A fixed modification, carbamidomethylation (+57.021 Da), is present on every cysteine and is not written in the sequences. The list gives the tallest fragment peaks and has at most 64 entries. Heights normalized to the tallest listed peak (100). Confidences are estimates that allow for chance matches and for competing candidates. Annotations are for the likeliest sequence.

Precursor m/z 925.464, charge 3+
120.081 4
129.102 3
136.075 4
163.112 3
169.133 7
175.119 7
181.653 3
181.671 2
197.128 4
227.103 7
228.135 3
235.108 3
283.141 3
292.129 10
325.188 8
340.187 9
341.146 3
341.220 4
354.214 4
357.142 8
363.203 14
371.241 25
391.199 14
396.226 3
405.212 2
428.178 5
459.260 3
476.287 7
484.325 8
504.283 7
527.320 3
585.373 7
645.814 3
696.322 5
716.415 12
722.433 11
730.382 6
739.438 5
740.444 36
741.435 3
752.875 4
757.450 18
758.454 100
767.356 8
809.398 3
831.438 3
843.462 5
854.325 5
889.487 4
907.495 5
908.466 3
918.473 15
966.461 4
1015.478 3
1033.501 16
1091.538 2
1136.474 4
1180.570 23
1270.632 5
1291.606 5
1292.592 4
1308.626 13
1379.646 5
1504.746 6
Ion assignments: 175.12 -> y1 +R | 371.24 -> y3 +PV | 484.33 -> y4 +L | 585.37 -> y5 +T | 716.42 -> y6 +M | 831.44 -> y7 +D | 918.47 -> y8 +S | 1033.50 -> y9 +D | 1180.57 -> y10 +F | 1308.63 -> y11 +Q | 1504.75 -> y13 +PV | 752.88 -> y13^2 | 966.46 -> y18^2 | 235.11 -> b2 +YA | 292.13 -> b3 +G | 391.20 -> b4 +V | 504.28 -> b5 +I | 730.38 -> b7 +PE | 843.46 -> b8 +L | 1270.63 -> b13 | 354.21 -> y3-NH3 | 1291.61 -> y11-NH3 | 645.81 -> y11-H2O^2 | 363.20 -> a4 | 476.29 -> a5 | 228.14 -> internal AGV | 325.19 -> internal PVQ | 340.19 -> internal IPE | 341.15 -> internal GDAP | 341.22 -> internal AGVI | 357.14 -> internal PSGD | 396.23 -> internal APVQ | 428.18 -> internal PSGDA | 120.08 -> imm. F | 136.08 -> imm. Y
Call: YAGVIPELPSGDAPVQFDSDMTLPVR (0.99)
PTMs: none; Elemental formula: C124H192N30O40S; Monoisotopic mass: 2773.3633 Da; Explained intensity: 51%; Backbone bonds with an ion: 17 of 25; Protein: Phenolphthiocerol/phthiocerol polyketide synthase subunit E (ppsE, P9WQE1); Residues: 1377-1402; Organism: Mycobacterium tuberculosis; Order not shown by the fragments: Y1-A2, P6-E7, P9-A13, P14-V15, P24-V25

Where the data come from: The origin of the sample is Mycobacterium tuberculosis H37Rv. The protease used was trypsin. Instrument of acquisition: Orbitrap Eclipse.